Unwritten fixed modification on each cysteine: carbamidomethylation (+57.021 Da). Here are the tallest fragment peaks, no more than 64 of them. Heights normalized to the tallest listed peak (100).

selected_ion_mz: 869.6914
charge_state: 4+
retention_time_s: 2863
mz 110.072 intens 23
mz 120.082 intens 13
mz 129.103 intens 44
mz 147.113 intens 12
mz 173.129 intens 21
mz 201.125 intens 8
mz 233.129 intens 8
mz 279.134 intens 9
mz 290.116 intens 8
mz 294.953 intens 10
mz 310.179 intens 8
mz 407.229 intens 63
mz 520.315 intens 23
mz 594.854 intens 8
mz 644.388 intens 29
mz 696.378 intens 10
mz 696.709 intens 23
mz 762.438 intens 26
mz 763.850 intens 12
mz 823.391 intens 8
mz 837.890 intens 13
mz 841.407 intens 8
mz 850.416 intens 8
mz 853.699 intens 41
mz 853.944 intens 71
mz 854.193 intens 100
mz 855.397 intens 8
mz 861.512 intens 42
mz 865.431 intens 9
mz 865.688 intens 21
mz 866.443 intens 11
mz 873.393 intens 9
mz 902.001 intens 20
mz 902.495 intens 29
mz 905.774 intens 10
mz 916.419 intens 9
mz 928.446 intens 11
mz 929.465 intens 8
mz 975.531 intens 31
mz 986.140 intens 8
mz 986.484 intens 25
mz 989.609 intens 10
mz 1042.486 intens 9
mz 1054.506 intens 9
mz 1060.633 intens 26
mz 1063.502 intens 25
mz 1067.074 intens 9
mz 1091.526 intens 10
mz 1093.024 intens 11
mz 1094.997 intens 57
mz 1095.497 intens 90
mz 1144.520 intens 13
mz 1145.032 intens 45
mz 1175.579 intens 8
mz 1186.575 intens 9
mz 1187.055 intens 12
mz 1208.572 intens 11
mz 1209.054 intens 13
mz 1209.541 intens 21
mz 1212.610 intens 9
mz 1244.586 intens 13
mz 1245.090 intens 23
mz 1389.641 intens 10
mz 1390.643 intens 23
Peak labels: 110.072 is imm(H), 120.082 is imm(F), 129.103 is y1-H2O, 147.113 is y1, 173.129 is a2, 201.125 is b2, 310.179 is y2, 407.229 is y3, 520.315 is y4, 594.854 is y10++, 644.388 is y11++, 696.378 is y18+++, 696.709 is y18+++ isotope, 762.438 is y6, 763.850 is b12++, 853.699 is p-CH4SO++++, 853.944 is p-CH4SO++++ isotope, 854.193 is p-CH4SO++++ 2nd isotope, 861.512 is y7, 865.431 is p-NH3++++, 865.688 is p-NH3++++ isotope, 902.001 is y16++, 902.495 is y16++ isotope, 916.419 is b15++, 975.531 is y17++, 986.140 is b25+++, 989.609 is y8, 1060.633 is y9, 1091.526 is b9-CH4SO, 1094.997 is b18++, 1095.497 is b18++ isotope, 1144.520 is b19++, 1208.572 is b20++, 1389.641 is b11
Sequence: SIQM(ox)MRQYTSFHFASLEDVQAKVLEIPYK (prob. 60%); alternatively SIQMM(ox)RQYTSFHFASLEDVQAKVLEIPYK (prob. 40%)
Too few site-determining ions to place the modification firmly.

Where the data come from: Taxon: Homo sapiens. Peptides were generated by digestion with trypsin. Acquired with HCD fragmentation.